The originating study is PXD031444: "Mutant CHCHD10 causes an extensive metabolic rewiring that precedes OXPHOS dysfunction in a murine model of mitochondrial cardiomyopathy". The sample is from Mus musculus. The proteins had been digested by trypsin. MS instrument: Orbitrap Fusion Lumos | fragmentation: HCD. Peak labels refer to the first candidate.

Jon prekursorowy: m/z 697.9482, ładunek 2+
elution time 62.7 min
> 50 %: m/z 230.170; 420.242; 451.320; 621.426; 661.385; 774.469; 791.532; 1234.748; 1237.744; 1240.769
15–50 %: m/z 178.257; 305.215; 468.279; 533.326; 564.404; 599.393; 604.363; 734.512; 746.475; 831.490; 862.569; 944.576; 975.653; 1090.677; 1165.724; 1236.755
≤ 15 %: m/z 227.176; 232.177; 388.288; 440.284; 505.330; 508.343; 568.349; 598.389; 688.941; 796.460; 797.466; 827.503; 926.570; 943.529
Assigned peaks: 305.22 (tag ion), 420.24 (b1), 451.32 (y1), 505.33 (a2), 533.33 (b2), 564.40 (y2), 604.36 (b3), 621.43 (y3), 661.39 (b4), 688.94 (parent-H2O(2+)), 734.51 (y4), 746.48 (a5), 774.47 (b5), 791.53 (y5), 831.49 (b6), 862.57 (y6), 926.57 (b7-H2O), 944.58 (b7), 975.65 (y7)
Top candidate: (tmtpro)-DIAGIGLK(tmtpro) (prob. 0.99)
Elemental formula: C51[13C]14H113N11[15N]4O17 | Monoisotopic mass: 1393.8790 Da | Mass error: +2.0 ppm | Share of listed intensity explained: 61% | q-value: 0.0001 | Protein: Cullin-associated NEDD8-dissociated protein 2 (Cand2, Q6ZQ73) | Position in protein: 104-111 | Species: Mus musculus | Order not fixed by the main ion series: none